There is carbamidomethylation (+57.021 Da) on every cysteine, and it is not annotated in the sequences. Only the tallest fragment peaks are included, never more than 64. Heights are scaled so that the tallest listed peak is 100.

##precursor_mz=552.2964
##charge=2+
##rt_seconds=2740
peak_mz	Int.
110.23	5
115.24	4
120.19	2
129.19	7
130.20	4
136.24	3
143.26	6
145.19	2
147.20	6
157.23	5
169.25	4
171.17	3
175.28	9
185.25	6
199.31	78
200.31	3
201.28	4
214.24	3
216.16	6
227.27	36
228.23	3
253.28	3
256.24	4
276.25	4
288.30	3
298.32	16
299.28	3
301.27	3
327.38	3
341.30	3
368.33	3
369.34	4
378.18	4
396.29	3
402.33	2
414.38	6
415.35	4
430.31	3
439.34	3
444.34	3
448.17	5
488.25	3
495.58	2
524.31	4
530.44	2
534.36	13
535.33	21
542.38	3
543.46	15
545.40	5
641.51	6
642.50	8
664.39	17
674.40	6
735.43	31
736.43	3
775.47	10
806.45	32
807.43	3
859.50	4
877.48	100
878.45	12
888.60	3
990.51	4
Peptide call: LIAAAESCIR (confidence 99%)
Elemental formula: C46H82N14O15S | Theoretical neutral mass: 1102.5805 Da | Error: -2.0 ppm | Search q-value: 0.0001 | Order taken from the database: S7-C8
Peak assignments: 175.28 y1, 288.30 y2, 535.33 y4, 664.39 y5, 735.43 y6, 806.45 y7, 877.48 y8, 990.51 y9, 227.27 b2, 298.32 b3, 369.34 b4, 157.23 y1-H2O, 859.50 y8-H2O, 199.31 a2, 341.30 a4, 543.46 prec-H2O(2+), 736.43 y6 isotope, 807.43 y7 isotope, 878.45 y8 isotope

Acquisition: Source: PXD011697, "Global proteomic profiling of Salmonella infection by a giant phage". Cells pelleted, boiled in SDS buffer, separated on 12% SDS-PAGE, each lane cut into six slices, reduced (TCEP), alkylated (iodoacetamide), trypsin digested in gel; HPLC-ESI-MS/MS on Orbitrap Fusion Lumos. Sample conditions: organism: Salmonella enterica serovar Typhimurium; material: cells; medium: M9CA medium with glucose. The digesting enzyme was trypsin. Note that the instrument was Orbitrap Fusion Lumos. Expect fragment mass errors of up to 0.5 m/z.